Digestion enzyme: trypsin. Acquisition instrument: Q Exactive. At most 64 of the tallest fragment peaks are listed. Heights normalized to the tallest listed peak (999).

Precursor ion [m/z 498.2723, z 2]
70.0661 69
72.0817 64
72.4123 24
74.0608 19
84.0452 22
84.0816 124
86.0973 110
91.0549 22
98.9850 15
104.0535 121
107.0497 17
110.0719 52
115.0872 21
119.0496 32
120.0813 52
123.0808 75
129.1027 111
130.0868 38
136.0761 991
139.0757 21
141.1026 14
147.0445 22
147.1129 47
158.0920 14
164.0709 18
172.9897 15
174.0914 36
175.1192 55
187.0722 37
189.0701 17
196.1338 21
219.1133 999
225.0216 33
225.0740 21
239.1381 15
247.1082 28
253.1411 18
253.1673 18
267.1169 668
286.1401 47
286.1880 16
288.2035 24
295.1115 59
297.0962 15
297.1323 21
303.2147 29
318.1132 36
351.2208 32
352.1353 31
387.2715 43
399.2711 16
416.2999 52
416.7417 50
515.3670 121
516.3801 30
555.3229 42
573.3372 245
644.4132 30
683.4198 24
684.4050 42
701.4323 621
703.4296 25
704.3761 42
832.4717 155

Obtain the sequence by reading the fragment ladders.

Neutral mass 994.530 Da (precursor m/z 498.2723, 2+).

Reading from the C-terminal end, the y series starts at water plus a proton (19.018):
y1 147.1129: +128.0951 = K
y2 303.2147: +156.1018 = R
y3 416.2999: +113.0852 = L/I
y4 515.3670: +99.0671 = V
y5 644.4132: +129.0462 = E
y6 701.4323: +57.0191 = G
y7 832.4717: +131.0394 = M
Final y -> MH+: 163.07 = Y

The b ladder begins at 1.007 (a proton) and is read from the N-terminus:
b2 295.1115: +294.1042 = a mass that would fit F + M(+15.99), or M + Y
b3 352.1353: +57.0238 = G

YMGEVLRK is the matched peptide, and its calculated mass is 994.527 Da. The masses do not tell L from I, so that choice is not read from the ladders.

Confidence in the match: 0.99
Peak labels: 136.0761 = imm. Y | 267.1169 = a2 | 701.4323 = y6 | 832.4717 = y7 | 84.0816 = imm. K-17 | 104.0535 = imm. M | 515.3670 = y4 | 129.1027 = y1-18 | 86.0973 = imm. L/I | 72.0817 = imm. V | 295.1115 = b2 | 416.2999 = y3 | 416.7417 = y7^2 | 147.1129 = y1 | 286.1401 = int. GEV | 684.4050 = y6-17 | 130.0868 = y1-17 | 187.0722 = int. GE | 318.1132 = int. MGE | 351.2208 = y6^2 | 352.1353 = b3 | 644.4132 = y5 | 303.2147 = y2 | 683.4198 = y6-18 | 84.0452 = imm. E-18 | 189.0701 = int. MG | 286.1880 = y2-17 | 399.2711 = y3-17